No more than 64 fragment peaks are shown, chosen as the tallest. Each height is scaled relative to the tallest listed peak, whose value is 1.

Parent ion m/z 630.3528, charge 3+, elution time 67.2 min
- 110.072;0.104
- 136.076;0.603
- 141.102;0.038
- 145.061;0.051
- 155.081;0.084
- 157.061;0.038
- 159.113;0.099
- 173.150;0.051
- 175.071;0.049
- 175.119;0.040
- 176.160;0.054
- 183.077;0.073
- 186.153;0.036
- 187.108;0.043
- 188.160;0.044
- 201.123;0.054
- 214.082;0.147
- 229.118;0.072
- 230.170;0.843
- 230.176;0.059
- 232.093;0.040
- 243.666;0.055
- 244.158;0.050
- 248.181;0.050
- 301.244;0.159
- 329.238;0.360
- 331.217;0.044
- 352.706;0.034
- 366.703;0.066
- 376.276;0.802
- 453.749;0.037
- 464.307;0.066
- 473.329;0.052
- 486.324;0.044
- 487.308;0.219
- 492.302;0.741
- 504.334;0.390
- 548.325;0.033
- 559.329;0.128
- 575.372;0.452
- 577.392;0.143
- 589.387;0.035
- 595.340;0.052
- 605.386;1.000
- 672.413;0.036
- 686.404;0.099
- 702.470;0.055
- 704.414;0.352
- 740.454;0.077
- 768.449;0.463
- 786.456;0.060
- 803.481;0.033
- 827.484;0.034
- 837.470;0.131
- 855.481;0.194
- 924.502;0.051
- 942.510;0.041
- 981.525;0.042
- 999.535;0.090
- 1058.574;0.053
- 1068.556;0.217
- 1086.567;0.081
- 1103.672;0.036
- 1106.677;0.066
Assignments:
- 136.076: immonium Y
- 145.061: int. SG
- 157.061: int. SS-H2O
- 159.113: int. SV-CO
- 175.071: int. SS
- 187.108: int. SV
- 201.123: int. VE-CO
- 214.082: int. SSG-H2O
- 229.118: int. VE
- 230.170: whole tag
- 232.093: int. SSG
- 244.158: y2-NH3++
- 301.244: a1
- 329.238: b1
- 376.276: y1
- 464.307: a2
- 486.324: y2-H2O
- 487.308: y2-NH3
- 492.302: b2
- 504.334: y2
- 575.372: y3
- 577.392: a3
- 605.386: b3
- 686.404: y4-H2O
- 704.414: y4
- 740.454: a4
- 768.449: b4
- 786.456: y5-NH3
- 803.481: y5
- 827.484: a5
- 837.470: b5-H2O
- 855.481: b5
- 924.502: b6-H2O
- 942.510: b6
- 981.525: b7-H2O
- 999.535: b7
- 1058.574: a8
- 1068.556: b8-H2O
- 1086.567: b8
Shortlist:
- (tmt)-VYIYSSGSVEAQK(tmt), 99%
Modifications: a TMT 6/10/11-plex tag on the N-terminus and a TMT 6/10/11-plex tag on K13
Elemental formula: C80[13C]8H139N17[15N]2O26
Protein: Enolase-phosphatase E1 (ENOPH1, Q9UHY7)
Residues: 149-161
Measured neutral mass: 1888.037 Da
Order taken from the database: none

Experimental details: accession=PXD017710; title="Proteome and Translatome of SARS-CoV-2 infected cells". Source organism: Homo sapiens. Sample conditions: run type: fraction series; material: cells; fraction: 5. Enzymatic digestion was performed using trypsin. Recorded with HCD fragmentation (instrument: Q Exactive HF).